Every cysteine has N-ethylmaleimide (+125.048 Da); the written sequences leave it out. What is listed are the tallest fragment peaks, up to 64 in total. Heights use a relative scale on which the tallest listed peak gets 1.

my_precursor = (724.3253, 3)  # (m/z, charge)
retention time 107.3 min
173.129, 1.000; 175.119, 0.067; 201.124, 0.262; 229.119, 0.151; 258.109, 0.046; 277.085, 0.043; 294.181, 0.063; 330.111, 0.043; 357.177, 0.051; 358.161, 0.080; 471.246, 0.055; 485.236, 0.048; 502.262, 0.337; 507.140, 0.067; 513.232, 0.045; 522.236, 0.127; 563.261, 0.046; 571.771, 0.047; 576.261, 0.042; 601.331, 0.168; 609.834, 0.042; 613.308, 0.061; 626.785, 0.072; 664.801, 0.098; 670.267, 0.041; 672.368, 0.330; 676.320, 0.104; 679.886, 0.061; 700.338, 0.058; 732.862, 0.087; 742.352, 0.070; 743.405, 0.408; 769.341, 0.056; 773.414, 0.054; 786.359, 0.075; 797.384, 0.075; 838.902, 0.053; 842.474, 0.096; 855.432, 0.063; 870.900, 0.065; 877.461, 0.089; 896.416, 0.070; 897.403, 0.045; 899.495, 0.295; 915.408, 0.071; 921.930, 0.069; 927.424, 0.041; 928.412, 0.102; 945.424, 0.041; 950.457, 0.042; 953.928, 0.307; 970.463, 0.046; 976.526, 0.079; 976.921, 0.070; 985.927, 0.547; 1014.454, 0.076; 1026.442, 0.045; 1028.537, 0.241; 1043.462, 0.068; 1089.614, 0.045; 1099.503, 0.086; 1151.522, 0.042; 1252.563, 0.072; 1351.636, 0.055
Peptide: SIDDM(+15.99)EIVTHSNETM(+15.99)AAFK (prob. 99%)
Modifications: oxidation on M5 and oxidation on M15; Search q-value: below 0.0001; Protein: Probable ubiquitin carboxyl-terminal hydrolase FAF (faf, P55824); Organism: Drosophila melanogaster; Neutral mass: 2169.954 Da; Order not shown by the fragments: S1-I2, N12-A17, F18-K19
Fragment ions: 173.129 a2+ | 201.124 b2+ | 294.181 y2+ | 507.140 int DDM(+15.99)E | 576.261 y10++ | 626.785 y11++ | 676.320 y12++ | 732.862 y13++ | 797.384 y14++ | 838.902 y15-CH4SO++ | 870.900 y15++ | 896.416 y16-CH4SO++ | 927.424 y8+ | 928.412 y16++ | 950.457 y9-CH4SO+ | 953.928 y17-CH4SO++ | 976.921 y17-H2O++ | 985.927 y17++ | 1014.454 y9+ | 1151.522 y10+ | 1252.563 y11+ | 1351.636 y12+
Probably co-isolated: QGKDEEVEQVEGVAAVPTER [z=3] - 175.119 y1+ | 502.262 y4+ | 601.331 y5+ | 672.368 y6+ | 743.405 y7+ | 786.359 b7+ | 842.474 y8+ | 899.495 y9+ | 915.408 b8+ | 1028.537 y10+ | 1043.462 b9+

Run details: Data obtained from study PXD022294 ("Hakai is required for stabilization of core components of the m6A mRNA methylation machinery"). Derived from Drosophila melanogaster. Sample conditions: strain: S2R+; material: cells; genotype: control knockdown (lacZ dsRNA). Proteins were cut into peptides with trypsin. Mass spectrometer Q Exactive Plus, fragmentation HCD.